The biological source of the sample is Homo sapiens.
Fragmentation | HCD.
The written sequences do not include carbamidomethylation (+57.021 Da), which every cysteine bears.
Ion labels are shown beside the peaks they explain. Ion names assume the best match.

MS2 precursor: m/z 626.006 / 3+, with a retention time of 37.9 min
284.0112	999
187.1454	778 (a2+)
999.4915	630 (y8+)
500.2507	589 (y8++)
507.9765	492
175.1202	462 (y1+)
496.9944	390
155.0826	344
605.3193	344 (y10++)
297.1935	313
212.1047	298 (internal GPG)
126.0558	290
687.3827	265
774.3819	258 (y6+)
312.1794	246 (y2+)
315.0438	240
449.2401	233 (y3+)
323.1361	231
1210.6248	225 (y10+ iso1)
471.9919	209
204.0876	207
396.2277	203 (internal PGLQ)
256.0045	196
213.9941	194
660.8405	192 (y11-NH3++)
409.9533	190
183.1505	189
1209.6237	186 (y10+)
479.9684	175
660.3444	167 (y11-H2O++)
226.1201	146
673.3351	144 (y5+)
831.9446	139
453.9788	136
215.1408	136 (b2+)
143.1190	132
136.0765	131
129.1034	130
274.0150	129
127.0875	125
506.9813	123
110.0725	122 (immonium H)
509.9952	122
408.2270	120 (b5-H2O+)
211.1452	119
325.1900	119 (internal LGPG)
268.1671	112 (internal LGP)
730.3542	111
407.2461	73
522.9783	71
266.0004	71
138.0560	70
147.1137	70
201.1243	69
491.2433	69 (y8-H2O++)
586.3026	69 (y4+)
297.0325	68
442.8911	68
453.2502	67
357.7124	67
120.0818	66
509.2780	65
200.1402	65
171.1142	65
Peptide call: TLGPGLQPLPQTSHHHR
ID confidence: 0.99
PTMs: none | Chemical formula: C82H130N28O23 | Explained intensity: 43% | Bond coverage: 9 of 16 | Taxon: Homo sapiens | Measured neutral mass: 1874.996 Da | Order taken from the database: T1-L2, G3-Q7, P8-L9, P10-Q11